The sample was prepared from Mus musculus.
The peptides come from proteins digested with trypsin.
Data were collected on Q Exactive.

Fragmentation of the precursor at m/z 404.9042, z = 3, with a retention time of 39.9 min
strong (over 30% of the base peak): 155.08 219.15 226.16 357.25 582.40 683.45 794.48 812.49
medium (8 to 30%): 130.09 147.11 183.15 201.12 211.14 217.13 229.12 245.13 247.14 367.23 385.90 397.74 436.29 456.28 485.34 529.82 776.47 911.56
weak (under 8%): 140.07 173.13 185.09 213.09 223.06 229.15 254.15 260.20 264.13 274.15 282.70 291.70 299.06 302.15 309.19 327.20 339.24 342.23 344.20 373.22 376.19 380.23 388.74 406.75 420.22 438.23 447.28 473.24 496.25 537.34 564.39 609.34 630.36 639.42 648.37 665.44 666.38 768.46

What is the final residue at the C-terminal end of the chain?
Lysine (K)

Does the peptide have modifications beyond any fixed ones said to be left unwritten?
No modifications to list.

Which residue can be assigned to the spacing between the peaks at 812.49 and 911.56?
The spacing of 99.07 matches valine (V), whose residue mass is 99.07.

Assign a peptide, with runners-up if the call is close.
1) GPFVETPKPIK (prob. 0.99)

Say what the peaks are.
- 147.11: y1
- 260.20: y2
- 357.25: y3
- 485.34: y4
- 582.40: y5
- 291.70: y5^2
- 683.45: y6
- 342.23: y6^2
- 812.49: y7
- 406.75: y7^2
- 911.56: y8
- 456.28: y8^2
- 529.82: y9^2
- 385.90: y10^3
- 155.08: b2
- 302.15: b3
- 130.09: y1-17
- 339.24: y3-18
- 665.44: y6-18
- 794.48: y7-18
- 397.74: y7-18^2
- 447.28: y8-18^2
- 274.15: a3
- 183.15: PI-28 internal
- 201.12: VE-28 internal
- 211.14: PI internal
- 217.13: PF-28 internal
- 219.15: FV-28 internal
- 226.16: PK internal
- 229.12: VE internal
- 245.13: PF internal
- 247.14: FV internal
- 309.19: TPK-18 internal
- 327.20: TPK internal
- 344.20: PFV internal
- 376.19: FVE internal
- 436.29: PKPI internal
- 473.24: PFVE internal